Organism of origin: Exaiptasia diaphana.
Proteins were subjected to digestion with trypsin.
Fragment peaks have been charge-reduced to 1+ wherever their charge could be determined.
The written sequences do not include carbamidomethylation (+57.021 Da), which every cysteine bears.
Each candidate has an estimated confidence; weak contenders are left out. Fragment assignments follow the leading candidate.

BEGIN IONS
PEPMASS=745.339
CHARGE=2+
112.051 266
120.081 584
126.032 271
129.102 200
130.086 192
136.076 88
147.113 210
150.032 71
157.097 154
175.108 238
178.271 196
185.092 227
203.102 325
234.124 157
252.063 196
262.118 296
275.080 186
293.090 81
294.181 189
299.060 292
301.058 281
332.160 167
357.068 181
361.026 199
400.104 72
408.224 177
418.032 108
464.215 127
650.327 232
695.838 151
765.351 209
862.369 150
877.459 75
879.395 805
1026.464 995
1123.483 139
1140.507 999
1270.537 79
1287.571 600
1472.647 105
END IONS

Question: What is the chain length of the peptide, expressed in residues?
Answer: 12 residues.

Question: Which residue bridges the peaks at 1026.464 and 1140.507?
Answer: Observed 114.043, residue mass 114.043, matched to asparagine (N).

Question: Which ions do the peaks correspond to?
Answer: 147.113 y(1), 294.181 y(2), 408.224 y(3), 650.327 y(5), 765.351 y(6), 879.395 y(7), 1026.464 y(8), 1140.507 y(9), 1287.571 y(10), 203.102 b(2), 464.215 b(4), 129.102 y(1)-H2O, 130.086 y(1)-NH3, 862.369 y(7)-NH3, 1123.483 y(9)-NH3, 1270.537 y(10)-NH3, 185.092 b(2)-H2O, 332.160 b(3)-H2O, 175.108 a(2), 234.124 internal FN-CO, 262.118 internal FN, 120.081 imm. F

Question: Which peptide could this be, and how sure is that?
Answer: TTFNFNDNQNFK
ID confidence: 99%
Alternative assignments: none

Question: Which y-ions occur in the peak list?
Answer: y1, y2, y3, y5, y6, y7, y8, y9 and y10.

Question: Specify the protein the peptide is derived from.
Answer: Chondroitin sulfate ABC exolyase (A0A913WSX3), residues 975 to 986.

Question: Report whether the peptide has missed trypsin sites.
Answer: The peptide contains none.

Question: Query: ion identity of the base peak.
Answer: mz=1140.507; ion=y(9); description=the last 9 residues (NFNDNQNFK), charge 1+